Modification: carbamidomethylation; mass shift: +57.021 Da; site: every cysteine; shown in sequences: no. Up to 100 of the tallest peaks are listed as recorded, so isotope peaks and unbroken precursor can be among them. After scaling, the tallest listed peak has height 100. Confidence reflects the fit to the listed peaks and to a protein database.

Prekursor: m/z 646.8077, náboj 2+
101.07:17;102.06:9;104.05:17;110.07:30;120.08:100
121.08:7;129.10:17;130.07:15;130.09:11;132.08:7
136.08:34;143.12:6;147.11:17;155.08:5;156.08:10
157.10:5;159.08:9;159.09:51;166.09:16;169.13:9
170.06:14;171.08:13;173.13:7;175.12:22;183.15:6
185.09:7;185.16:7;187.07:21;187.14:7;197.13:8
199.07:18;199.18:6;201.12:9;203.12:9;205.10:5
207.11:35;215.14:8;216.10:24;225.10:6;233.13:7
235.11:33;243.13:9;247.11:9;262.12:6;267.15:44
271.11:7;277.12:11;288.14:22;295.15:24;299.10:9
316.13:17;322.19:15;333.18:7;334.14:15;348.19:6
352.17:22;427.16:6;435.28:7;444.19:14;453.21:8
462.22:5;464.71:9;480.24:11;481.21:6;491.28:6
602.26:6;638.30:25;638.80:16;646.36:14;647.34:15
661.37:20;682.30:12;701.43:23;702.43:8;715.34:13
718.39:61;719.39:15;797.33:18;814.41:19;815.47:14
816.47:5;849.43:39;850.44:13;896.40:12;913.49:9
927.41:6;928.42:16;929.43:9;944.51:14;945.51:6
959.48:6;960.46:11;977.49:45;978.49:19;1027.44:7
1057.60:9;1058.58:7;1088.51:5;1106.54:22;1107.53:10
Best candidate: WEQMGPELFR 0.99
Calculated monoisotopic mass: 1291.6019 Da | Share of listed intensity explained: 41% | Bonds covered: 8 of 9 | Source protein: Probable proline--tRNA ligase, mitochondrial (TTC4, A0A8V0ZXU5) | Order not shown by the fragments: P6-E7
Annotation: 101.07 [Q immonium]; 102.06 [E immonium]; 104.05 [M immonium]; 120.08 [F immonium]; 121.08 [F immonium isotope]; 159.09 [W immonium]; 175.12 [y1]; 288.14 [a2]; 316.13 [b2]; 322.19 [y2]; 427.16 [b3-NH3]; 435.28 [y3]; 444.19 [b3]; 480.24 [y8-H2O²⁺]; 638.30 [p-NH3²⁺]; 638.80 [p-NH3²⁺ isotope]; 661.37 [y5]; 718.39 [y6]; 719.39 [y6 isotope]; 849.43 [y7]; 850.44 [y7 isotope]; 959.48 [y8-H2O]; 960.46 [y8-NH3]; 977.49 [y8]; 978.49 [y8 isotope]; 1088.51 [y9-H2O]; 1106.54 [y9]; 1107.53 [y9 isotope]
Probably co-isolated: SFLENPLTAATK, 2+, precursor 646.35. Ions: 147.11 [y1]; 235.11 [b2]; 348.19 [b3]; 491.28 [y5]; 701.43 [y7]; 815.47 [y8]; 944.51 [y9]

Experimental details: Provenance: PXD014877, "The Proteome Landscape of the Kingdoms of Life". Recorded for this sample: organism: Gallus gallus; fraction: high-pH fraction 7. Cleavage enzyme: trypsin. Which instrument and fragmentation? Q Exactive and HCD.